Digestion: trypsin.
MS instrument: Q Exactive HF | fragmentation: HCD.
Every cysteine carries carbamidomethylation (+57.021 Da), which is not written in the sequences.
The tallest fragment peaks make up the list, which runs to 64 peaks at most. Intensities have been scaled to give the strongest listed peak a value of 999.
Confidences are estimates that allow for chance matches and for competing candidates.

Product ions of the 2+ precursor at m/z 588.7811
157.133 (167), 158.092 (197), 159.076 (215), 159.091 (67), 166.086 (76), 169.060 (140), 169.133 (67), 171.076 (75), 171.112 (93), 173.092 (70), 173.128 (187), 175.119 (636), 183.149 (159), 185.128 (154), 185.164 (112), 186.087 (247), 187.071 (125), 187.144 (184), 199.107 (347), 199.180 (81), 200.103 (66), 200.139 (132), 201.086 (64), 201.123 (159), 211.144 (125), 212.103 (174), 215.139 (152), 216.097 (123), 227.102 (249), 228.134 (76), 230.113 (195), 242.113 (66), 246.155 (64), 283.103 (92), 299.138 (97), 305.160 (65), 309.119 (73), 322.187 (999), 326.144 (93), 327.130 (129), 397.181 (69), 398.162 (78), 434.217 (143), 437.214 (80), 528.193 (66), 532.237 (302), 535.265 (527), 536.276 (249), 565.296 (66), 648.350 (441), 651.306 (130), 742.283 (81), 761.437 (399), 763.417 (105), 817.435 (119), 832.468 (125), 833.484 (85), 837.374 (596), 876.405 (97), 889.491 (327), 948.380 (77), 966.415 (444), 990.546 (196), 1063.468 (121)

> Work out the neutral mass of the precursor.
Subtract 1.00728 from the m/z and multiply the result by 2: 1175.548 Da.

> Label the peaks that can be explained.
{"175.119": "y(1) +R", "322.187": "y(2) +F", "437.214": "y(3) +D", "651.306": "y(5) +N[Deamidated]V", "837.374": "y(7) +GE", "966.415": "y(8) +E", "1063.468": "y(9) +P", "532.237": "y(9)^2+", "211.144": "b(2) +LP", "158.092": "y(1)-17", "305.160": "y(2)-17", "183.149": "a(2)", "528.193": "internal PEGEN[Deamidated]"}

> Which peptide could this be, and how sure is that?
LPEGEN[Deamidated]VDFR
Reliability: very high, 99%
Other candidates: none

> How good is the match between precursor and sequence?
Calculated m/z 588.7802 implies an error of +1.5 ppm.